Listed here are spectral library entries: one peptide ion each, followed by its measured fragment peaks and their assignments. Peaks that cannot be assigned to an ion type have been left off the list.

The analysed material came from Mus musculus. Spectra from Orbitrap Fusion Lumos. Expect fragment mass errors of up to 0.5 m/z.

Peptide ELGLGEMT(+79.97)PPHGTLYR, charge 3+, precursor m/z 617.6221
(136.10,18%) = imm(Y)
(175.14,33%) = y1
(215.12,100%) = a2
(225.09,48%) = b2-H2O
(243.09,28%) = b2
(282.11,33%) = b3-H2O
(300.17,26%) = b3
(373.71,41%) = y6²⁺
(422.33,32%) = y7²⁺
(452.33,13%) = b5-H2O
(470.70,79%) = y8²⁺
(578.03,60%) = y10-H3PO4²⁺
(609.35,43%) = y5
(610.42,16%) = y5 13C
(719.87,15%) = y12²⁺
(746.36,33%) = y6
(813.38,22%) = b8-H3PO4
(843.45,84%) = y7
(844.50,41%) = y7 13C
(940.51,71%) = y8
(941.51,31%) = y8 13C
(1023.59,27%) = y9-H3PO4
Match probability: 99%